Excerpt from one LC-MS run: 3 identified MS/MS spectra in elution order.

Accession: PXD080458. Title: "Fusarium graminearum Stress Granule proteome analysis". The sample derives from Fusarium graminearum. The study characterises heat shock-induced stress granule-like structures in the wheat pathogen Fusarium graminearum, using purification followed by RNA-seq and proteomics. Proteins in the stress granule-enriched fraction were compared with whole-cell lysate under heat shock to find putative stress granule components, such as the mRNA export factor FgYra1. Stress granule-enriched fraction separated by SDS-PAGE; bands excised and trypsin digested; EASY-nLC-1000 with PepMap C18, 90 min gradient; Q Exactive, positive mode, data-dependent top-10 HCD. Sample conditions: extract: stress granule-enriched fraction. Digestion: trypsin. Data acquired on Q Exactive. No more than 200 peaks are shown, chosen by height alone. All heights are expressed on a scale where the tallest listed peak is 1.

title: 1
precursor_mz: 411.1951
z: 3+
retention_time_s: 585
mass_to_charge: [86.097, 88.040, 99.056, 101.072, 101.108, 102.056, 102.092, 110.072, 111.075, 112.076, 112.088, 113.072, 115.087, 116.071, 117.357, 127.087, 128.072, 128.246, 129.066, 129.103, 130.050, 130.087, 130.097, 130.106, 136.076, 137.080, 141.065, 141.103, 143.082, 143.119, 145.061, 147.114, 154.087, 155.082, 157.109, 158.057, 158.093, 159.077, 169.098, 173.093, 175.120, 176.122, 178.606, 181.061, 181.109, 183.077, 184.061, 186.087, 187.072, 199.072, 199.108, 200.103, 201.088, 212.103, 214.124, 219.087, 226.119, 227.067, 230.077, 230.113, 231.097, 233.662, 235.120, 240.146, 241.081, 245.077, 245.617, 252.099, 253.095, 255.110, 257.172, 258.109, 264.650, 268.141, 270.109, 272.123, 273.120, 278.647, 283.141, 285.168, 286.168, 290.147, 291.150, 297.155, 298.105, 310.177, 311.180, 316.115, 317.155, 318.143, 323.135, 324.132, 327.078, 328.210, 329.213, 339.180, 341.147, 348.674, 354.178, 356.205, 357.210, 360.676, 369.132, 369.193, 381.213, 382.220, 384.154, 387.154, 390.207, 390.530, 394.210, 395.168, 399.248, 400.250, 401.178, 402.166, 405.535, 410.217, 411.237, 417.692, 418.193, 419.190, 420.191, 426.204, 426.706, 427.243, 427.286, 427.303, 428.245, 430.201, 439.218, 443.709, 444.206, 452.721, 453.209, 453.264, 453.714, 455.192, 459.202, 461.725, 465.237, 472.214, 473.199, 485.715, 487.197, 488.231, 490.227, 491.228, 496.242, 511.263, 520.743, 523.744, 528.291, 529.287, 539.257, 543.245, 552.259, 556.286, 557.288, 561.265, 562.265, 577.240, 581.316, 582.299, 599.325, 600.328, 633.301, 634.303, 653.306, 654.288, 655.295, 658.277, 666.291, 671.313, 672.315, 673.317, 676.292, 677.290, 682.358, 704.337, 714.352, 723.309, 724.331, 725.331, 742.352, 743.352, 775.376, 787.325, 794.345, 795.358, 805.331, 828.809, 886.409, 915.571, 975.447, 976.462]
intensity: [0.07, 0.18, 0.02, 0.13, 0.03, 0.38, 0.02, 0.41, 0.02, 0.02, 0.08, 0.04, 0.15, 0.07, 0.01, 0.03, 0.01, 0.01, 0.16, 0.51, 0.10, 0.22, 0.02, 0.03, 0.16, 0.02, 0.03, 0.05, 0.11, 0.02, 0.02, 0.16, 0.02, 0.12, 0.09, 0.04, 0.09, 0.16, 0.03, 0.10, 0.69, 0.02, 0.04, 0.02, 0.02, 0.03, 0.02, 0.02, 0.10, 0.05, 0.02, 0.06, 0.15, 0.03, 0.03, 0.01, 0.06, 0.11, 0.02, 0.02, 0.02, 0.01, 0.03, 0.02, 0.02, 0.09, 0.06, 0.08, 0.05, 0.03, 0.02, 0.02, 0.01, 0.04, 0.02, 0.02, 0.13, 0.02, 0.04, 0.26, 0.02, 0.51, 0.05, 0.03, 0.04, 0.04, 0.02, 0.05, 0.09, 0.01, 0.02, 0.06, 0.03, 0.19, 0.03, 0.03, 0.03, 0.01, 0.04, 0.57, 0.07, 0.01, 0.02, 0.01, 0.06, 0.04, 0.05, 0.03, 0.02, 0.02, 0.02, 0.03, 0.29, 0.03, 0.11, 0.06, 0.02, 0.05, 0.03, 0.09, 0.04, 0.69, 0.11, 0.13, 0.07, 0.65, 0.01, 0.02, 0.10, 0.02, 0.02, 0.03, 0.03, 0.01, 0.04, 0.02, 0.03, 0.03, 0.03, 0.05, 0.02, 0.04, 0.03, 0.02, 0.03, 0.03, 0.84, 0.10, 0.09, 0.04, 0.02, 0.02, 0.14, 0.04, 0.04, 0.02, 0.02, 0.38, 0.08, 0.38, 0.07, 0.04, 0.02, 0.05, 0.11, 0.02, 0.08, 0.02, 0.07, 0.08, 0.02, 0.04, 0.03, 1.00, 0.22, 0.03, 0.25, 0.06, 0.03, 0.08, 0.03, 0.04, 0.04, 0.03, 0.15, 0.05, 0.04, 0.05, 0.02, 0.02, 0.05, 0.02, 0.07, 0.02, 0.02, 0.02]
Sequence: RQAAEDAAEDR (confident, 99%)
Elemental formula: C47H78N18O21
Peak assignments: 88.040 = imm D | 101.072 = imm Q | 102.056 = imm E | 112.088 = imm R-NH3 | 115.087 = int(AA-CO) | 143.082 = int(AA) | 157.109 = y1-H2O+ | 158.093 = y1-NH3+ | 159.077 = int(DA-CO) | 173.093 = int(AE-CO) | 175.120 = y1+ | 176.122 = y1+ iso1 | 178.606 = b3++ | 183.077 = int(AE-H2O) | 187.072 = int(DA) | 200.103 = int(QA) | 201.088 = int(AE) | 214.124 = b4++ | 227.067 = int(ED-H2O) | 245.077 = int(ED) | 245.617 = y4++ | 257.172 = a2+ | 258.109 = int(DAA) | 268.141 = b2-NH3+ | 272.123 = int(AAE) | 273.120 = y2-NH3+ | 278.647 = b5++ | 285.168 = b2+ | 286.168 = b2+ iso1 | 290.147 = y2+ | 291.150 = y2+ iso1 | 298.105 = int(AED-H2O) | 316.115 = int(AED) | 328.210 = a3+ | 329.213 = a3+ iso1 | 339.180 = b3-NH3+ | 356.205 = b3+ | 357.210 = b3+ iso1 | 387.154 = int(AAED) | 399.248 = a4+ | 400.250 = a4+ iso1 | 401.178 = y3-H2O+ | 402.166 = y3-NH3+ | 419.190 = y3+ | 420.191 = y3+ iso1 | 427.243 = b4+ | 428.245 = b4+ iso1 | 472.214 = y4-H2O+ | 473.199 = y4-NH3+ | 490.227 = y4+ | 491.228 = y4+ iso1 | 528.291 = a5+ | 539.257 = b5-NH3+ | 556.286 = b5+ | 557.288 = b5+ iso1 | 561.265 = y5+ | 562.265 = y5+ iso1 | 653.306 = b6-H2O+ | 654.288 = b6-NH3+ | 655.295 = b6-NH3+ iso1 | 658.277 = y6-H2O+ | 671.313 = b6+ | 672.315 = b6+ iso1 | 673.317 = b6+ iso2 | 676.292 = y6+ | 677.290 = y6+ iso1 | 714.352 = a7+ | 742.352 = b7+ | 743.352 = b7+ iso1 | 787.325 = y7-H2O+ | 805.331 = y7+

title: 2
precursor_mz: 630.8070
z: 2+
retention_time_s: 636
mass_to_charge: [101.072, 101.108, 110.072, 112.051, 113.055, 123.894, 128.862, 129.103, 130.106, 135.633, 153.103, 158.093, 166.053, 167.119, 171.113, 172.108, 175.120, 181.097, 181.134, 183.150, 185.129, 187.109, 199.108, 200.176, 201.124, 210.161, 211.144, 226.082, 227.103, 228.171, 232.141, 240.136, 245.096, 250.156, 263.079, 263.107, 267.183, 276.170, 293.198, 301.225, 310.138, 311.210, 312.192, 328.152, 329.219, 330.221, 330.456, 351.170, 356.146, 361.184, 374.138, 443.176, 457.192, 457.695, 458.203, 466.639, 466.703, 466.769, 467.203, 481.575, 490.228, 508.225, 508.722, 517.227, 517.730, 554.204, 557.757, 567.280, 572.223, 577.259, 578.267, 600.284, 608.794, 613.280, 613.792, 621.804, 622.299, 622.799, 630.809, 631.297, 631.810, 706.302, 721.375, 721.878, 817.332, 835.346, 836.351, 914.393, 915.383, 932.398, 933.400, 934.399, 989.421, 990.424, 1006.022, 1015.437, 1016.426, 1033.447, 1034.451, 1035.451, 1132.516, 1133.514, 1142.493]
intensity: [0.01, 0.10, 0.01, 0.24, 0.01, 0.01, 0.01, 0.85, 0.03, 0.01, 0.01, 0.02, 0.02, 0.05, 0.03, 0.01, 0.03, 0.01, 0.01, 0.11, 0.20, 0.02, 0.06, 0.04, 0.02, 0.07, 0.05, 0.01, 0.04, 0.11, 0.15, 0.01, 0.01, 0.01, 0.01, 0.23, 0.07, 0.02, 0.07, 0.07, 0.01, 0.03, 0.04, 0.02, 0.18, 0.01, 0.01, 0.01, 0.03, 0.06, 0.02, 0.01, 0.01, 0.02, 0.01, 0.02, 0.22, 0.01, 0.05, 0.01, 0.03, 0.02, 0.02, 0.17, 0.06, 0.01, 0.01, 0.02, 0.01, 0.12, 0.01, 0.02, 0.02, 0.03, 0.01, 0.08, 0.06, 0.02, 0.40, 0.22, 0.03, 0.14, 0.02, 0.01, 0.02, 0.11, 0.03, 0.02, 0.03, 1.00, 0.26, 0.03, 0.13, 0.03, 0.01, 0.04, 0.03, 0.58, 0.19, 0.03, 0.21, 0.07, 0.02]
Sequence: KVTPEESEEGR (confident, 99%)
Elemental formula: C51H85N15O22
Peak assignments: 101.108 = a1+ | 158.093 = y1-NH3+ | 171.113 = int(TP-CO) | 175.120 = y1+ | 181.097 = int(TP-H2O) | 199.108 = int(TP) | 200.176 = a2+ | 201.124 = int(VT) | 210.161 = b2-H2O+ | 211.144 = b2-NH3+ | 227.103 = int(PE) | 228.171 = b2+ | 232.141 = y2+ | 301.225 = a3+ | 311.210 = b3-H2O+ | 312.192 = b3-NH3+ | 328.152 = int(TPE) | 329.219 = b3+ | 330.221 = b3+ iso1 | 356.146 = int(PEE) | 361.184 = y3+ | 443.176 = int(PEES) | 457.192 = int(TPEE) | 457.695 = y8-H2O++ | 466.703 = y8++ | 467.203 = y8++ iso1 | 490.228 = y4+ | 508.225 = y9-H2O++ | 508.722 = y9-H2O++ iso1 | 517.227 = y9++ | 517.730 = y9++ iso1 | 557.757 = y10-H2O++ | 572.223 = int(PEESE) | 577.259 = y5+ | 578.267 = y5+ iso1 | 621.804 = prec-H2O++ | 630.809 = prec++ | 706.302 = y6+ | 817.332 = y7-H2O+ | 835.346 = y7+ | 836.351 = y7+ iso1 | 914.393 = y8-H2O+ | 932.398 = y8+ | 933.400 = y8+ iso1 | 934.399 = y8+ iso2 | 1015.437 = y9-H2O+ | 1016.426 = y9-NH3+ | 1033.447 = y9+ | 1034.451 = y9+ iso1 | 1035.451 = y9+ iso2 | 1132.516 = y10+ | 1133.514 = y10+ iso1

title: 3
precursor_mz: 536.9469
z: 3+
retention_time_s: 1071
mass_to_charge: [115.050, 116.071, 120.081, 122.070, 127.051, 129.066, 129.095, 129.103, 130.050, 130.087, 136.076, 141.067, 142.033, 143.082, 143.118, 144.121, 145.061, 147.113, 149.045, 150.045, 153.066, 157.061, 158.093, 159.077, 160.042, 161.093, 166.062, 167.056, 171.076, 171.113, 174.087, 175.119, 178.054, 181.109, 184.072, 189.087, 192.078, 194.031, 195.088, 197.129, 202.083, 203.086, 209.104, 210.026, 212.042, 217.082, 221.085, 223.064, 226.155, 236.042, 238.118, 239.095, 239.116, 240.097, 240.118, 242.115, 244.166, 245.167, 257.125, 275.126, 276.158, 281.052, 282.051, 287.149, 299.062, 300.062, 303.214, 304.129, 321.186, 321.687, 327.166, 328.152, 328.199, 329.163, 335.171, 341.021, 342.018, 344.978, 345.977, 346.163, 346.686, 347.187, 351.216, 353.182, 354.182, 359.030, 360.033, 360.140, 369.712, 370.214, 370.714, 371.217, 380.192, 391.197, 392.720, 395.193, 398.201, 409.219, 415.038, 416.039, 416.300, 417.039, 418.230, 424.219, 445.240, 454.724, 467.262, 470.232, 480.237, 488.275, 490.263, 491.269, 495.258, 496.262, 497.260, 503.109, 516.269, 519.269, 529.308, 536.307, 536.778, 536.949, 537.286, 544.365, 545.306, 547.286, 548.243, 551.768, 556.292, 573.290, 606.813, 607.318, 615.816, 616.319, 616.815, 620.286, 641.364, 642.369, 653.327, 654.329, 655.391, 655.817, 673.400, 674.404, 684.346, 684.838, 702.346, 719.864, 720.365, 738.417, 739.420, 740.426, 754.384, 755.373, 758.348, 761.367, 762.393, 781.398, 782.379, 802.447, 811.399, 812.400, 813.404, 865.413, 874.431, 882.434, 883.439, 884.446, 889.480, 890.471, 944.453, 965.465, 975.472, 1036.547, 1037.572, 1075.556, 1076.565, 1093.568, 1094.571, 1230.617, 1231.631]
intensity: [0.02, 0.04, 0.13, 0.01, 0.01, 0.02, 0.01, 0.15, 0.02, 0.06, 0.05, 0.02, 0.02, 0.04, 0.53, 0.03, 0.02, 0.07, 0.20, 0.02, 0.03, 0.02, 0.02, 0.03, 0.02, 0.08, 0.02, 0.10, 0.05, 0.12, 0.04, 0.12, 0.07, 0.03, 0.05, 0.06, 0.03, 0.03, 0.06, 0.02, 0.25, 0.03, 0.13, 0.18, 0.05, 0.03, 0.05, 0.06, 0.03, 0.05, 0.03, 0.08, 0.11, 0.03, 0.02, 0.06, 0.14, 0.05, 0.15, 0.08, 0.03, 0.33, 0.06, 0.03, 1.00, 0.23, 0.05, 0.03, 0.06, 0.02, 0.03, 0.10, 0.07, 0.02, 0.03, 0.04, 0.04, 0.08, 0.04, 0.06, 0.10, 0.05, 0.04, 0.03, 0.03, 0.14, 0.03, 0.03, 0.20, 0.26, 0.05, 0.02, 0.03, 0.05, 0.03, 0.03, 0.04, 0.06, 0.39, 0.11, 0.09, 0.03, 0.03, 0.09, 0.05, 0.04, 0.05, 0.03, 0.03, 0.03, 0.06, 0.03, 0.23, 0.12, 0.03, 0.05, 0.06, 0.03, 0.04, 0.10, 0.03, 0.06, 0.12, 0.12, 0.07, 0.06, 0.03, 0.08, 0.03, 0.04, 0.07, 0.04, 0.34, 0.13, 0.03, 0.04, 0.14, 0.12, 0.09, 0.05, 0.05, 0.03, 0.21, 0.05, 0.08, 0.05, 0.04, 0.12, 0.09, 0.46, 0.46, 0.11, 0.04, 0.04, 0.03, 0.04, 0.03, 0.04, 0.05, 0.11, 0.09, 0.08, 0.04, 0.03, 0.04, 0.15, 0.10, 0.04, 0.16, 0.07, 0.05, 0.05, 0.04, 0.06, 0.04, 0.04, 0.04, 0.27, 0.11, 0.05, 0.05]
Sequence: GIAHHGFSEEQIRK (confident, 99%)
Elemental formula: C70H109N23O21
Peak assignments: 120.081 = imm F | 129.103 = y1-H2O+ | 130.087 = y1-NH3+ | 143.118 = a2+ | 144.121 = a2+ iso1 | 147.113 = y1+ | 171.113 = b2+ | 287.149 = b6++ | 303.214 = y2+ | 328.199 = y5-H2O++ | 346.163 = int(AHH) | 392.720 = y6-H2O++ | 395.193 = b8-H2O++ | 416.300 = y3+ | 445.240 = y7++ | 488.275 = a5+ | 516.269 = b5+ | 536.949 = prec+++ | 537.286 = prec+++ iso1 | 547.286 = y9++ | 573.290 = b6+ | 606.813 = y10-H2O++ | 607.318 = y10-H2O++ iso1 | 615.816 = y10++ | 616.319 = y10++ iso1 | 616.815 = y10++ iso2 | 655.391 = y5-H2O+ | 673.400 = y5+ | 674.404 = y5+ iso1 | 684.346 = y11++ | 702.346 = b7-H2O+ | 719.864 = y12++ | 720.365 = y12++ iso1 | 802.447 = y6+ | 889.480 = y7+ | 1036.547 = y8+ | 1075.556 = y9-H2O+ | 1076.565 = y9-H2O+ iso1 | 1093.568 = y9+ | 1094.571 = y9+ iso1 | 1230.617 = y10+ | 1231.631 = y10+ iso1